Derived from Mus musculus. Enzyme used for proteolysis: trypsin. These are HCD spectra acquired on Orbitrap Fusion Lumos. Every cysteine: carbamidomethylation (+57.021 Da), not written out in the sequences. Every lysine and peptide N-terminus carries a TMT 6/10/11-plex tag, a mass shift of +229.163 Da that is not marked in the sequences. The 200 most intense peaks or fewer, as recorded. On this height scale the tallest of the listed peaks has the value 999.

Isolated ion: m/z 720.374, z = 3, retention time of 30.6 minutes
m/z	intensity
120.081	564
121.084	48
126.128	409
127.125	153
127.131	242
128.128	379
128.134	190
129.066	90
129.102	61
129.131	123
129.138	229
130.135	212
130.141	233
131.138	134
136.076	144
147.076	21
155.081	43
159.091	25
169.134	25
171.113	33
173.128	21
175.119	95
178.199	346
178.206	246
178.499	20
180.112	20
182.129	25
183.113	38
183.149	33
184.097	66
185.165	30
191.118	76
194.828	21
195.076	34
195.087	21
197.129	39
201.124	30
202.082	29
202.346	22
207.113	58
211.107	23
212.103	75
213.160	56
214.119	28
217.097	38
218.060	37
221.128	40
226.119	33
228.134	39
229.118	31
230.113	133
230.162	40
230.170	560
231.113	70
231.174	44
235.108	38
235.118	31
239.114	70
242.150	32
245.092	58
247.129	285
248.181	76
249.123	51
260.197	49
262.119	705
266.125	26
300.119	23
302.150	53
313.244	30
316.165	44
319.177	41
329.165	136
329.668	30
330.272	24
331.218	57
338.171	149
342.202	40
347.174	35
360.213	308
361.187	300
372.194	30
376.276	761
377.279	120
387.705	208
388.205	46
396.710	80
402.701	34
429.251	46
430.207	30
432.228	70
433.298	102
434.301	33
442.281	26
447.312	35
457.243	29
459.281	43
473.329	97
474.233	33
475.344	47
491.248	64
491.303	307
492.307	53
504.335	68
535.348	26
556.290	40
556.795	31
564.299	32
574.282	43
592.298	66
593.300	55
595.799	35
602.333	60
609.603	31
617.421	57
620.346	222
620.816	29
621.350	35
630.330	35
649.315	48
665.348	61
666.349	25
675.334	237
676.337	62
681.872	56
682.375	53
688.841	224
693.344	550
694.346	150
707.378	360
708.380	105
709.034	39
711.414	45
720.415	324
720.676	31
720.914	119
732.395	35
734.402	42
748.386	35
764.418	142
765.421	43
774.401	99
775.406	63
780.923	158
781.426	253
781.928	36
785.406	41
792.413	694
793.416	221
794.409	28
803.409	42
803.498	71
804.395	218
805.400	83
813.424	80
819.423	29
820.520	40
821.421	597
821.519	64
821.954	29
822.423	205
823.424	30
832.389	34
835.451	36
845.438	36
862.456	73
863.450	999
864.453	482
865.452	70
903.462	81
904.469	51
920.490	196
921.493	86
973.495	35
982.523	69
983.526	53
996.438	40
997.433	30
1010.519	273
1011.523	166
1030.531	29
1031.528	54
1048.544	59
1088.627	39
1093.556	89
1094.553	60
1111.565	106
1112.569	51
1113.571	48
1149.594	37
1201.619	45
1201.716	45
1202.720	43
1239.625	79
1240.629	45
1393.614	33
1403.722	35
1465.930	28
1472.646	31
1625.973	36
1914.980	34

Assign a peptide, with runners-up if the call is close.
{"TCTTVAFTQVNSEDK": 0.99}

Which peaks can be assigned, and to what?
* 120.081 = Imm-F
* 121.084 = Imm-F iso1
* 126.128 = reporter
* 127.125 = reporter
* 127.131 = reporter
* 128.128 = reporter
* 128.134 = reporter
* 129.131 = reporter
* 129.138 = reporter
* 130.135 = reporter
* 130.141 = reporter
* 131.138 = reporter
* 171.113 = VA internal
* 173.128 = TV-CO internal
* 183.113 = TV-H2O internal
* 201.124 = TV internal
* 202.082 = NS internal
* 212.103 = TQ-H2O internal
* 214.119 = VN internal
* 221.128 = FT-CO internal
* 228.134 = QV internal
* 230.113 = TQ internal
* 230.170 = tag ion
* 231.113 = FT-H2O internal
* 231.174 = tag ion iso1
* 249.123 = FT internal
* 331.218 = b1
* 376.276 = y1
* 377.279 = y1 iso1
* 402.701 = y5-NH3^2
* 491.248 = b2
* 491.303 = y2
* 492.307 = y2 iso1
* 564.299 = a3
* 574.282 = b3-H2O
* 592.298 = b3
* 602.333 = y3-H2O
* 620.346 = y3
* 621.350 = y3 iso1
* 665.348 = a4
* 666.349 = a4 iso1
* 675.334 = b4-H2O
* 676.337 = b4-H2O iso1
* 693.344 = b4
* 694.346 = b4 iso1
* 707.378 = y4
* 708.380 = y4 iso1
* 764.418 = a5
* 765.421 = a5 iso1
* 774.401 = b5-H2O
* 775.406 = b5-H2O iso1
* 792.413 = b5
* 793.416 = b5 iso1
* 803.409 = y5-H2O
* 804.395 = y5-NH3
* 805.400 = y5-NH3 iso1
* 821.421 = y5
* 822.423 = y5 iso1
* 823.424 = y5 iso2
* 835.451 = a6
* 845.438 = b6-H2O
* 863.450 = b6
* 864.453 = b6 iso1
* 865.452 = b6 iso2
* 903.462 = y6-NH3
* 904.469 = y6-NH3 iso1
* 920.490 = y6
* 921.493 = y6 iso1
* 982.523 = a7
* 983.526 = a7 iso1
* 1010.519 = b7
* 1011.523 = b7 iso1
* 1030.531 = y7-H2O
* 1031.528 = y7-NH3
* 1048.544 = y7
* 1093.556 = b8-H2O
* 1094.553 = b8-H2O iso1
* 1111.565 = b8
* 1112.569 = b8 iso1
* 1113.571 = b8 iso2
* 1149.594 = y8
* 1239.625 = b9
* 1240.629 = b9 iso1

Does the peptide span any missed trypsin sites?
Count: 0.

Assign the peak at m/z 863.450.
You are looking at b6 at m/z 863.450, which corresponds to the first 6 residues (TCTTVA), charge 1+.

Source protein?
Large ribosomal subunit protein eL8 (Rpl7a, P12970), residues 198 to 212.